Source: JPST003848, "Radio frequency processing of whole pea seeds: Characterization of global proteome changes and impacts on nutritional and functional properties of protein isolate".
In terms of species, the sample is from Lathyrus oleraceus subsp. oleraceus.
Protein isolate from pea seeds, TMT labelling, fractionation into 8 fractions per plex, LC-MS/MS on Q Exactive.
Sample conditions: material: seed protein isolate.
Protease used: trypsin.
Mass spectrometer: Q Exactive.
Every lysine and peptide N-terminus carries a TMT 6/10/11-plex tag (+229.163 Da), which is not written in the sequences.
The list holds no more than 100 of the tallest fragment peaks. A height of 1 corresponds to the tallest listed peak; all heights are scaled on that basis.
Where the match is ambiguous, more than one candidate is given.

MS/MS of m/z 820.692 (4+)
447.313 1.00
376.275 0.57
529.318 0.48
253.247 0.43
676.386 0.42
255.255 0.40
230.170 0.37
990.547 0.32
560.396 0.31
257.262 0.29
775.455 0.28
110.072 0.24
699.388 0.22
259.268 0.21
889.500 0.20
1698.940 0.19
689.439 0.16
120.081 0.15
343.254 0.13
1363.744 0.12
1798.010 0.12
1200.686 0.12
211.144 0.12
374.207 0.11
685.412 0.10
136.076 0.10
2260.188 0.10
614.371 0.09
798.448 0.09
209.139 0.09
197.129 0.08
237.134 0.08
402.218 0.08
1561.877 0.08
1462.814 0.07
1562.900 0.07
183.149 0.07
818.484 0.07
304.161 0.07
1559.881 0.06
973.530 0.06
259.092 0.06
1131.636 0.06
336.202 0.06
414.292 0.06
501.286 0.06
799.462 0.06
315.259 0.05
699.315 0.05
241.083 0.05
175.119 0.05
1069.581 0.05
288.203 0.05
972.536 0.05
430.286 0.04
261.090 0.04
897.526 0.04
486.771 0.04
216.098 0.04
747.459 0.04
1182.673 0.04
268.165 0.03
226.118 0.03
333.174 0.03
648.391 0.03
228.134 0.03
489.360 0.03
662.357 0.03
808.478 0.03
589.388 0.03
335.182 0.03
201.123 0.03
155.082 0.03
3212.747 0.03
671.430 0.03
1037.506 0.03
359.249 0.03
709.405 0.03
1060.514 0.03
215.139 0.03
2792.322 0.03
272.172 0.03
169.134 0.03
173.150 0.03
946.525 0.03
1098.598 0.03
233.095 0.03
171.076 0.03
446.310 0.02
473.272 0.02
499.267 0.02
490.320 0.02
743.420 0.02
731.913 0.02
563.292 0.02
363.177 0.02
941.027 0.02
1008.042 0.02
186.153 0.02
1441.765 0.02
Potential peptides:
- LADFVNTPLYVVHVM(+15.99)SIDAMEEIAK (0.65)
- LADFVNTPLYVVHVMSIDAM(+15.99)EEIAK (0.35)
Positional isomers that this scan does not fully resolve.
Assignments for the first candidate:
447.313  y2
376.275  y1
529.318  b3
676.386  b4
230.170  intact tag
990.547  b7
560.396  y3
775.455  b5
110.072  imm. H
889.500  b6
1698.940  b13
689.439  y4
120.081  imm. F
343.254  b1
1363.744  b10
1798.010  b14
1200.686  b9
211.144  internal PL
374.207  internal PLY
136.076  imm. Y
2260.188  b18
209.139  internal VH-CO
237.134  internal VH
1561.877  b12
1462.814  b11
183.149  internal PL-CO
818.484  y5
259.092  internal EE
336.202  internal VVH
414.292  b2
315.259  a1
241.083  internal EE-H2O
1069.581  b8-H2O
972.536  b7-H2O
430.286  y2-NH3
261.090  internal ME
216.098  internal NT
747.459  a5
1182.673  b9-H2O
648.391  a4
201.123  internal SI
671.430  y4-H2O
359.249  y1-NH3
709.405  internal PLYVVH
233.095  internal ME-CO
473.272  internal PLYV
499.267  internal YVVH